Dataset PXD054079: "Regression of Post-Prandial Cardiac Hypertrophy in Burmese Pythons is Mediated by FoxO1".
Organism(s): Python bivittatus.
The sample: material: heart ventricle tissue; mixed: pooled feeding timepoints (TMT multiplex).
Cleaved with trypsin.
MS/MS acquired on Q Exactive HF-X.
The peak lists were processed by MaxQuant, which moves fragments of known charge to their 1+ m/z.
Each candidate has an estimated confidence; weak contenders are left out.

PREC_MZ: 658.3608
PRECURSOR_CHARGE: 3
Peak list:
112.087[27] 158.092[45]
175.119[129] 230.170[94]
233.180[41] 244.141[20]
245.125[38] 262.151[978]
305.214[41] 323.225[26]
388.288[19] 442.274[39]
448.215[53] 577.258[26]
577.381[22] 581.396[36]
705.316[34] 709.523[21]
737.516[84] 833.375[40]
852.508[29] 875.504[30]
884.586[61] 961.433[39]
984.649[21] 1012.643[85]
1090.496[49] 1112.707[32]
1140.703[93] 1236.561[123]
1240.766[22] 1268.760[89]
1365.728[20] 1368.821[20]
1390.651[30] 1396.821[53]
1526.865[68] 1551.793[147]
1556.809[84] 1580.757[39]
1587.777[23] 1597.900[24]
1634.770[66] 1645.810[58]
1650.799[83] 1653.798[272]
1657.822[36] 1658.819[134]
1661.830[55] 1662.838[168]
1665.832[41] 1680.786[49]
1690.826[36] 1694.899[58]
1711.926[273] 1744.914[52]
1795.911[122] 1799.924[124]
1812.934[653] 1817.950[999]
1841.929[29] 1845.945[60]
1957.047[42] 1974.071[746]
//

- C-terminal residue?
  It is arginine (R).

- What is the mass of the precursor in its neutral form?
  1972.061 Da, where the mass equals 3 times (m/z − 1.00728).

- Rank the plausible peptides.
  {"(+304.21)-K(+304.21)FQQQQEAN(+0.98)SR": 0.99}

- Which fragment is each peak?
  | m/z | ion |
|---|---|
| 262.151 | y2 |
| 1711.926 | b9 |
| 175.119 | y1 |
| 1236.561 | y10 |
| 1140.703 | b4 |
| 1268.760 | b5 |
| 1012.643 | b3 |
| 737.516 | b1 |
| 884.586 | b2 |
| 1694.899 | b9-NH3 |
| 448.215 | y4 |
| 1396.821 | b6 |
| 158.092 | y1-NH3 |
| 305.214 | whole tag |
| 833.375 | y7 |
| 961.433 | y8 |
| 245.125 | y2-NH3 |
| 705.316 | y6 |
| 1112.707 | a4 |
| 112.087 | Imm-R-NH3 |
| 577.258 | y5 |
| 1240.766 | a5 |
| 709.523 | a1 |
| 984.649 | a3 |
| 1368.821 | a6 |
| 244.141 | y2-H2O |